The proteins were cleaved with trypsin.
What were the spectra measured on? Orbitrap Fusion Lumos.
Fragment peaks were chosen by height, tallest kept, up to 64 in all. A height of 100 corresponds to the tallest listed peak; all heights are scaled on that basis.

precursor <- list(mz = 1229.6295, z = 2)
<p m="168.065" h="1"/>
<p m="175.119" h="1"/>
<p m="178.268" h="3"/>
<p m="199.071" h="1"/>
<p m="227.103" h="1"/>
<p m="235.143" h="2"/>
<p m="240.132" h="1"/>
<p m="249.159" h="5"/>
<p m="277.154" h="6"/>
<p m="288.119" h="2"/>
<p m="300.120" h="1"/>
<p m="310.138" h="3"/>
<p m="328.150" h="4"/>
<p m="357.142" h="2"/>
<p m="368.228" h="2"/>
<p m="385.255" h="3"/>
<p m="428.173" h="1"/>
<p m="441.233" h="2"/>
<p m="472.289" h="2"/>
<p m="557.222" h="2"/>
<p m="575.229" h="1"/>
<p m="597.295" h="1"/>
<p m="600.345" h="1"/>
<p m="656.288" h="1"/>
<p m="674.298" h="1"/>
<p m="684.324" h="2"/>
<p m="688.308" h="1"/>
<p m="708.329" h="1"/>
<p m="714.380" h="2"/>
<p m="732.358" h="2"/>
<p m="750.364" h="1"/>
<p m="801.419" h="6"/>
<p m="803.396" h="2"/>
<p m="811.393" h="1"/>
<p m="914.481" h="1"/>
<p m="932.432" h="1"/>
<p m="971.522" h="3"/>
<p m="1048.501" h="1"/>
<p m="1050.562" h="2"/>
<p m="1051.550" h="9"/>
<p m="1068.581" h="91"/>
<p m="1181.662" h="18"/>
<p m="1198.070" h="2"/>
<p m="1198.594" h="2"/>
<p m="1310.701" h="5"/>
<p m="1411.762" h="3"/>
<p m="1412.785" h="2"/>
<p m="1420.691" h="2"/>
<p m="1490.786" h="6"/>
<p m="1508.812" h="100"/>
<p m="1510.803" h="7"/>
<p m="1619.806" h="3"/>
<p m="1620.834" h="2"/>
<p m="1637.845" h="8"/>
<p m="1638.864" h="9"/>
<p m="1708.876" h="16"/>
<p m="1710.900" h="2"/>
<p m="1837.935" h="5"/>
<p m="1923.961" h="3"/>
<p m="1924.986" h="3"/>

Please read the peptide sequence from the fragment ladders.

Neutral mass 2457.244 Da (precursor m/z 1229.6295, 2+).

y ions in order from the C-terminus, measured from water plus a proton (19.018):
y1 175.119: +156.101 = R
y3 385.255: +210.136 = maybe L/I + P; order not shown
y4 472.289: +87.034 = S
y5 600.345: +128.056 = Q
y6 714.380: +114.035 = N
y7 801.419: +87.039 = S
y9 971.522: +170.103 = maybe A + V, or G + L/I; order not shown
y10 1068.581: +97.059 = P
y11 1181.662: +113.081 = L/I
y12 1310.701: +129.039 = E
y13 1411.762: +101.061 = T
y14 1508.812: +97.050 = P
y15 1637.845: +129.033 = E
y16 1708.876: +71.031 = A
y17 1837.935: +129.059 = E
y18 1924.986: +87.051 = S
Step from the last y ion to MH+: 533.27 = an unread stretch

The b-ion series, read from the N-terminus, with a start of 1.007 (one proton):
b2 277.154: +276.147 = maybe L/I + Y; order not shown
b? 750.364: +473.210 = an unread stretch

Between the cleavages of b 277.154 and y 1924.986, by the precursor mass: 257.12 = maybe A + W, or E + K, or E + Q; order not shown

That gives <gap 276.147><gap 257.12>SEAEPTELP<gap 170.103>SNQS<gap 210.136>R; these steps do not settle the rest. L stands for leucine or isoleucine, which have the same mass.

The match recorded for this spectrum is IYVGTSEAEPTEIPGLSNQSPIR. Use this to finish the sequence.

The gap of 276.147 is IY, calculated 276.147.
The gap of 257.12 is VGT, calculated 257.138.
The gap of 170.103 is GL, calculated 170.106.
The gap of 210.136 is PI, calculated 210.137.
Its calculated mass is 2457.239 Da, and the precursor gives 2457.244.

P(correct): 0.99
Peak assignments: {"175.119": "y1", "227.103": "internal EP", "249.159": "a2", "277.154": "b2", "288.119": "internal SEA", "310.138": "internal EPT-H2O", "328.150": "internal EPT", "368.228": "y3-NH3", "385.255": "y3", "441.233": "internal PTEI", "472.289": "y4", "597.295": "internal PGLSNQ", "600.345": "y5", "714.380": "y6", "732.358": "b7-H2O", "750.364": "b7", "801.419": "y7", "803.396": "b8-H2O", "932.432": "b9-H2O", "971.522": "y9", "1050.562": "y10-H2O", "1051.550": "y10-NH3", "1068.581": "y10", "1181.662": "y11", "1310.701": "y12", "1411.762": "y13", "1490.786": "y14-H2O", "1508.812": "y14", "1620.834": "y15-NH3", "1637.845": "y15", "1708.876": "y16", "1837.935": "y17", "1924.986": "y18"}